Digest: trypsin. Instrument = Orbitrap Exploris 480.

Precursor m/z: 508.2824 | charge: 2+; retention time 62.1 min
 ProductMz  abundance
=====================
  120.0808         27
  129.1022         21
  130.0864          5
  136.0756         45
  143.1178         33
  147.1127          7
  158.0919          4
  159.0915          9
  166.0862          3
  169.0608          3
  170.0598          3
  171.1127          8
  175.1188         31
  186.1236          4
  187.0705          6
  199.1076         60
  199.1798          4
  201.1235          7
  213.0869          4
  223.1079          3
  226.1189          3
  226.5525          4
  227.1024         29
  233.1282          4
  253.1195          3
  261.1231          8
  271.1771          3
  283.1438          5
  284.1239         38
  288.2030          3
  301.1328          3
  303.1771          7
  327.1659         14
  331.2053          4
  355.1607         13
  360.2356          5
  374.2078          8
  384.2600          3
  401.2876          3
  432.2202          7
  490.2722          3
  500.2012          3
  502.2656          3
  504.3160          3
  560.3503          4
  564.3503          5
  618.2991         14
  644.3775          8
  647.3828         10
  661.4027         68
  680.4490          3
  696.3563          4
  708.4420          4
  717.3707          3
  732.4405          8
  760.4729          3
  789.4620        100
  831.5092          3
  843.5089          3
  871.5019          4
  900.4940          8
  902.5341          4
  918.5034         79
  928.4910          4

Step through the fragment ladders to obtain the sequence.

From precursor m/z 508.2824 and charge 2+, the neutral mass comes to 1014.550 Da.

Series: y; read from: C-terminus; start: water plus a proton (19.018):
y1 175.1188: +156.1010 = R
y2 288.2030: +113.0842 = L/I
y3 401.2876: +113.0846 = L/I
y4 564.3503: +163.0627 = Y
y5 661.4027: +97.0524 = P
y6 732.4405: +71.0378 = A
y7 789.4620: +57.0215 = G
y8 918.5034: +129.0414 = E
Step from the last y ion to MH+: 97.05 = P

b series, read from the N-terminus, starting from a proton (1.007):
b2 227.1024: +226.0951 = a gap, perhaps E + P
b3 284.1239: +57.0215 = G
b4 355.1607: +71.0368 = A

The peptide in the match is PEGAPYILR, at 1014.550 Da by calculation. Telling L from I takes more than these masses.

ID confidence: very high, 99%
Fragment matches:
  175.1188 y1
  288.2030 y2
  401.2876 y3
  564.3503 y4
  661.4027 y5
  331.2053 y5++
  732.4405 y6
  789.4620 y7
  918.5034 y8
  227.1024 b2
  284.1239 b3
  355.1607 b4
  158.0919 y1-NH3
  271.1771 y2-NH3
  384.2600 y3-NH3
  644.3775 y5-NH3
  900.4940 y8-H2O
  199.1076 a2
  327.1659 a4
  169.0608 internal-EG-H2O
  187.0705 internal-EG
  226.1189 internal-GAP
  233.1282 internal-PY-CO
  261.1231 internal-PY
  374.2078 internal-PYI
  136.0756 immonium Y